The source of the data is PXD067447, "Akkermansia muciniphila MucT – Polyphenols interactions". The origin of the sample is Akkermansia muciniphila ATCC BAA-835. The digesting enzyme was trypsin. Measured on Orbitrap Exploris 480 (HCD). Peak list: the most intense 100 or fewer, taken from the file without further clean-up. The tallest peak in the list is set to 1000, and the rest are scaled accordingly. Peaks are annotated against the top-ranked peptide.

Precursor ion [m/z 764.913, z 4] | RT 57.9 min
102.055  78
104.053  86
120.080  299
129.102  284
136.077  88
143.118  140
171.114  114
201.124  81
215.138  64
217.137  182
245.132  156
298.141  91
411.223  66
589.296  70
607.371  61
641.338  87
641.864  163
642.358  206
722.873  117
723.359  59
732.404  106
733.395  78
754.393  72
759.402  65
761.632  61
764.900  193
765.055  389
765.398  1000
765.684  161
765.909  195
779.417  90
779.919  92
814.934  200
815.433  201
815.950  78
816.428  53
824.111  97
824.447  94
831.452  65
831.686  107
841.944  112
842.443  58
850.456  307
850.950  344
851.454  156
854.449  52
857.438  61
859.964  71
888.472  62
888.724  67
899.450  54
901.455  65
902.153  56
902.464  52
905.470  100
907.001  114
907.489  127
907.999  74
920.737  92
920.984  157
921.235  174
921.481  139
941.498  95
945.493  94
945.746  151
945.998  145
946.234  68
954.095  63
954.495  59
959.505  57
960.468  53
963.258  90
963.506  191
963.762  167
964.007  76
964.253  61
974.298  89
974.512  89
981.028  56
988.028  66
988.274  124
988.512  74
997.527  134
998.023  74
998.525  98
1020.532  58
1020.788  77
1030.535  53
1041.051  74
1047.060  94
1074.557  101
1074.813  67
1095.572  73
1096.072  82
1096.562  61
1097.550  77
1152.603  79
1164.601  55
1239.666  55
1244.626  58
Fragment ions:
ion	m/z
y5	589.296
y12²⁺	722.873
y13²⁺ +L	779.417
y14²⁺ +A	814.934
y15²⁺ +A	850.456
y16²⁺ +I	907.001
y19²⁺ +DDF	1095.572
b2 +IM	245.132
b6	641.338
b10	1097.550
b11 +F	1244.626
y15-NH3²⁺	841.944
a2	217.137
int(PAE)	298.141
int(PAEI)	411.223
Imm-E	102.055
Imm-M	104.053
Imm-F	120.080
y13²⁺ isotope	779.919
y14²⁺ isotope	815.433
y15-NH3²⁺ isotope	842.443
y15²⁺ isotope	850.950
y15²⁺ 2nd isotope	851.454
y19²⁺ isotope	1096.072
Proposed peptides:
- IMVPAEILDDFIAALQDIRETLKQQGE [90%]
Modifications: none; Formula: C135H222N34O44S; Calculated mass: 3055.5900 Da; Matched intensity: 27%; Cleavages seen: 10 of 26; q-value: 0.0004; Protein: PUR-alpha/beta/gamma DNA/RNA-binding (Amuc_2038, B2UP77); Organism: Akkermansia muciniphila